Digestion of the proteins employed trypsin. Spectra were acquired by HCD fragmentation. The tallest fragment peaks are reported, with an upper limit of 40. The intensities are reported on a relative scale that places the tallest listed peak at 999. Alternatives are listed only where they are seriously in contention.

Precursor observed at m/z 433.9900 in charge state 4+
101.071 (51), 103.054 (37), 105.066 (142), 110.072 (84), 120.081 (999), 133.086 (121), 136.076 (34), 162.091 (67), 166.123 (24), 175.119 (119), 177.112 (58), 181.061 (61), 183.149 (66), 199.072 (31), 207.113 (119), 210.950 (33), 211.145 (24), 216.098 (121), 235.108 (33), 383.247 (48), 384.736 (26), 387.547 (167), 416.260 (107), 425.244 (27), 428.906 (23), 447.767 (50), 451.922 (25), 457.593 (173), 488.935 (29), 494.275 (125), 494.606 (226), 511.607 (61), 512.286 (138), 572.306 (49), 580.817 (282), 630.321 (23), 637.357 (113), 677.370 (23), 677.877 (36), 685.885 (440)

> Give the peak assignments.
m/z 101.071: imm Q
m/z 110.072: imm H
m/z 120.081: imm F
m/z 175.119: y1
m/z 183.149: PL-CO internal
m/z 207.113: a2
m/z 211.145: PL internal
m/z 216.098: SQ internal
m/z 235.108: b2
m/z 383.247: y6(2+)
m/z 387.547: y9(3+)
m/z 425.244: y10(3+)
m/z 447.767: y7(2+)
m/z 457.593: y11(3+)
m/z 512.286: y8(2+)
m/z 572.306: y9-NH3(2+)
m/z 580.817: y9(2+)
m/z 637.357: y10(2+)
m/z 677.370: y11-NH3(2+)
m/z 677.877: y11-NH3(2+) iso1
m/z 685.885: y11(2+)

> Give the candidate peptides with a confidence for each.
#1 FSQPLHEEIALHRR 90%

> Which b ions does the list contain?
b2.